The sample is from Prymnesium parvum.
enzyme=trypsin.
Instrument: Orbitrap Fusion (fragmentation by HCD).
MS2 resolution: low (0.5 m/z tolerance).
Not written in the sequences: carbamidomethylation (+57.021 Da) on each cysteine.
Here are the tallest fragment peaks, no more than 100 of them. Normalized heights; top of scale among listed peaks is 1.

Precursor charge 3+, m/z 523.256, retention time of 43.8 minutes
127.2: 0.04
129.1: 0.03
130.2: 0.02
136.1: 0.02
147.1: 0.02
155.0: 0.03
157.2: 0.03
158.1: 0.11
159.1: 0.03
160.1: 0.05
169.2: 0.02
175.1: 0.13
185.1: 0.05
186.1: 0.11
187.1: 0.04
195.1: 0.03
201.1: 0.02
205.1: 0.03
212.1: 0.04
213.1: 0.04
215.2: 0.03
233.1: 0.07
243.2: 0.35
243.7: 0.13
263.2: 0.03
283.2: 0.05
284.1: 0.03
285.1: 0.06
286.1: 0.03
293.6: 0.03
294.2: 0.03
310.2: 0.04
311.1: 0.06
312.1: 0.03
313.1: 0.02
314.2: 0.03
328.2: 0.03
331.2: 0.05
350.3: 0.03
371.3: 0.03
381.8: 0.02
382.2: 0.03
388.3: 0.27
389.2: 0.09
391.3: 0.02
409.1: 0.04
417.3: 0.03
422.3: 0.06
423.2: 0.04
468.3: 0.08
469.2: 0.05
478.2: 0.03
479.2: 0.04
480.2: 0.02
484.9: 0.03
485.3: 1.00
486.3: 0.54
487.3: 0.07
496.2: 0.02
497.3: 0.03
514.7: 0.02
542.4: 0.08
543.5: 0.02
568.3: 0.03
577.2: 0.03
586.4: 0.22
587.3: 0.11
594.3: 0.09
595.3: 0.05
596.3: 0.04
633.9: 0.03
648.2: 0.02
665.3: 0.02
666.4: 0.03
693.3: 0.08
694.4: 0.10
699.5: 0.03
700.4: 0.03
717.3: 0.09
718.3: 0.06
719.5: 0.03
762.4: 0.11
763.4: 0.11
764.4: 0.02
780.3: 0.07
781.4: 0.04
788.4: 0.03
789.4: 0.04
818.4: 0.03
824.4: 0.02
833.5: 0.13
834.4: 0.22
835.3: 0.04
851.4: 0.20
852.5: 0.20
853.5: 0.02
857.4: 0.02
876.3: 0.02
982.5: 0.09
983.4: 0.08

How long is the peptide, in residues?
The peptide is 16 residues long.

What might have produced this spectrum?
NAVHGDVSAMTPGGVR (firm, 99%)

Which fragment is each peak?
a2 or y1-NH3 (158.1), y1 (175.1), b2 (186.1), y5++ (243.2), b3 (285.1), y3 (331.2), y4 (388.3), y4 iso1 (389.2), b4 (422.3), b5 (479.2), y5 (485.3), y6-H2O (568.3), b6-NH3 (577.2), y6 (586.4), y6 iso1 (587.3), b6 (594.3), b7 (693.3), y7 (717.3), b8-H2O (762.4), b8 (780.3), b8 iso1 (781.4), y8 (788.4), b9-H2O (833.5), b9-NH3 (834.4), b9-NH3 iso1 (835.3), b9 (851.4), b10 (982.5)

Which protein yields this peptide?
Serine hydroxymethyltransferase (AB1Y20_004229, A0AB34J648), residues 387 to 402.

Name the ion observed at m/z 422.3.
What appears at m/z 422.3 is b4, namely the first 4 residues (NAVH), charge 1+.